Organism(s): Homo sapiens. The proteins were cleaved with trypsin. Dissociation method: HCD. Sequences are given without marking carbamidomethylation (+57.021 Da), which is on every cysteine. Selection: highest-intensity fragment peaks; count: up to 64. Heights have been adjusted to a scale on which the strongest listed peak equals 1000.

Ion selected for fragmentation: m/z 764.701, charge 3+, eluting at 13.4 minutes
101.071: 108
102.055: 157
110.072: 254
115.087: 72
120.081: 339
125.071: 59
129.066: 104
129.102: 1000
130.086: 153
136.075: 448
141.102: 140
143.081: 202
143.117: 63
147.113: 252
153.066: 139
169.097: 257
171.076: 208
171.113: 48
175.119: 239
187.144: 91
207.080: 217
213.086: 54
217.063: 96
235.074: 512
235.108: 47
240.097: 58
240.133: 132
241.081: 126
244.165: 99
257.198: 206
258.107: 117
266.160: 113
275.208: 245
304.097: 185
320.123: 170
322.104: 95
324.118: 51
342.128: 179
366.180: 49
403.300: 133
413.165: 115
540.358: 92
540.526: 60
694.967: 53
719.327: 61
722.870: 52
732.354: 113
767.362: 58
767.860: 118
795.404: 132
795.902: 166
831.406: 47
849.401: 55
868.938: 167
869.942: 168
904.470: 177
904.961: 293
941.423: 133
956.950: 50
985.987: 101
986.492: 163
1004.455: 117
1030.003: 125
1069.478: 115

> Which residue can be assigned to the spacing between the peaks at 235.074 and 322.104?
A gap of 87.030 fits serine (S), residue mass 87.032.

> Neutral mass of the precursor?
Evaluating 3 × (m/z − 1.00728) gives 2291.081 Da.

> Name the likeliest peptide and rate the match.
M(+15.99)SSYAFFVQTCREEHKKK
Reliability: confident

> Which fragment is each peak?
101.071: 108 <imm(Q)>
102.055: 157 <imm(E)>
110.072: 254 <imm(H)>
115.087: 72 <?>
120.081: 339 <imm(F)>
125.071: 59 <?>
129.066: 104 <?>
129.102: 1000 <y1-H2O>
130.086: 153 <y1-NH3>
136.075: 448 <imm(Y)>
141.102: 140 <?>
143.081: 202 <?>
143.117: 63 <?>
147.113: 252 <y1>
153.066: 139 <?>
169.097: 257 <?>
171.076: 208 <b2-CH4SO>
171.113: 48 <?>
175.119: 239 <?>
187.144: 91 <?>
207.080: 217 <a2>
213.086: 54 <?>
217.063: 96 <b2-H2O>
235.074: 512 <b2>
235.108: 47 <?>
240.097: 58 <?>
240.133: 132 <?>
241.081: 126 <?>
244.165: 99 <?>
257.198: 206 <y2-H2O>
258.107: 117 <b3-CH4SO>
266.160: 113 <?>
275.208: 245 <y2>
304.097: 185 <b3-H2O>
320.123: 170 <?>
322.104: 95 <b3>
324.118: 51 <?>
342.128: 179 <?>
366.180: 49 <internal AFF>
403.300: 133 <y3>
413.165: 115 <?>
540.358: 92 <y4>
540.526: 60 <?>
694.967: 53 <?>
719.327: 61 <?>
722.870: 52 <?>
732.354: 113 <?>
767.362: 58 <?>
767.860: 118 <?>
795.404: 132 <y12²⁺>
795.902: 166 <y12²⁺ iso1>
831.406: 47 <?>
849.401: 55 <?>
868.938: 167 <y13²⁺>
869.942: 168 <?>
904.470: 177 <y14²⁺>
904.961: 293 <?>
941.423: 133 <?>
956.950: 50 <?>
985.987: 101 <y15²⁺>
986.492: 163 <y15²⁺ iso1>
1004.455: 117 <?>
1030.003: 125 <?>
1069.478: 115 <?>

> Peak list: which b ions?
b2 and b3.

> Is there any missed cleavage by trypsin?
Uncut after R12, K16 and K17; total 3.

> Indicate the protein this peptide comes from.
High mobility group protein B1 (HMGB1, P09429), residues 13 to 30 (shared; other genes: 2).

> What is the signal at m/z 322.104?
Ion b3 is the peak at m/z 322.104: the first 3 residues (MSS), charge 1+.